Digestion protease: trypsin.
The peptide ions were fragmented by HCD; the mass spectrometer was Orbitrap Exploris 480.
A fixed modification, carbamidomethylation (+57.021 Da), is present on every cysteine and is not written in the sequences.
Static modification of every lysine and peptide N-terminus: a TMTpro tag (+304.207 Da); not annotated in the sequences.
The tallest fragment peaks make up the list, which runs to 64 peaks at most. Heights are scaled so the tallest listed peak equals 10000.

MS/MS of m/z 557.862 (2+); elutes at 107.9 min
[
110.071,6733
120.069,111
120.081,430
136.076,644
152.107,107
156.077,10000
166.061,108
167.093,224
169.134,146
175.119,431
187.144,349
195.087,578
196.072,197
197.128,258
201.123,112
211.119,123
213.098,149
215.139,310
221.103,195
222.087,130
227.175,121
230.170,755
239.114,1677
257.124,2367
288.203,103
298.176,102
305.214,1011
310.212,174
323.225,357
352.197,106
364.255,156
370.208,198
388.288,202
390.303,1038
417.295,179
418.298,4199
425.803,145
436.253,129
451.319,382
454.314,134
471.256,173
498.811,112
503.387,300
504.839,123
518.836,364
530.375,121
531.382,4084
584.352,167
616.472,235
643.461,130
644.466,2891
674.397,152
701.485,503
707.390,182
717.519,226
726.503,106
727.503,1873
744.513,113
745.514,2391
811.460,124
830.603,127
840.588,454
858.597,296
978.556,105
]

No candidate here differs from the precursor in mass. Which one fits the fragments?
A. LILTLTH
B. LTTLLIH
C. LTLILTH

Choice A (LILTLTH).

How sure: confident
Annotated peaks:
156.08 → y1
257.12 → y2
370.21 → y3
471.26 → y4
418.30 → b1
531.38 → b2
644.47 → b3
745.51 → b4
858.60 → b5
239.11 → y2-18
352.20 → y3-18
727.50 → b4-18
840.59 → b5-18
390.30 → a1
503.39 → a2
616.47 → a3
717.52 → a4
830.60 → a5
187.14 → int LT-28
197.13 → int LT-18
215.14 → int LT
227.18 → int IL
110.07 → imm. H
305.21 → intact tag